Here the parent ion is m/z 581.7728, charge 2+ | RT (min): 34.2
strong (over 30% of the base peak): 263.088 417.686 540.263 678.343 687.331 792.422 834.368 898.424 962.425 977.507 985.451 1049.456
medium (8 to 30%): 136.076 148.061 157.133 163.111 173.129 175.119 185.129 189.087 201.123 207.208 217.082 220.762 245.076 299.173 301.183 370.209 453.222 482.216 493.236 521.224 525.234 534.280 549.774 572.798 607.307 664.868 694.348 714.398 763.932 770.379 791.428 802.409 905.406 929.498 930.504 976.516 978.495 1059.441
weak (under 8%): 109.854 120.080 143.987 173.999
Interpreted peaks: 175.119 is y1+, 453.222 is y3+, 540.263 is y4+, 687.331 is y5+, 834.368 is y6+, 417.686 is y6++, 905.406 is y7+, 962.425 is y8+, 1049.456 is y9+, 525.234 is y9++, 201.123 is b2+, 898.424 is y8-CH4SO+, 493.236 is y9-CH4SO++, 173.129 is a2+, 549.774 is p-CH4SO++, 120.080 is F immonium
Matches:
1. ISGAM[Oxidation]FSMFR | 99%
Chemical formula: C51H79N13O14S2
Calculated monoisotopic mass: 1161.5311 Da
Explained intensity: 48%
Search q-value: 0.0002
Protein: Serine--tRNA ligase (serS, A0A0D8FR43)
Residues: 172-181
Species: Ferrimicrobium acidiphilum
Precursor neutral mass: 1161.531 Da
Order not shown by the fragments: M8-F9

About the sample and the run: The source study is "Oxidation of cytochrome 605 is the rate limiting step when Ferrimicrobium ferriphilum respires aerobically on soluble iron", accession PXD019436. The biological material was derived from Ferrimicrobium acidiphilum DSM 19497. Experimental condition: strain: DSM 19497; material: cells. Digestion protease: trypsin. Run on Orbitrap Fusion, fragmented with HCD.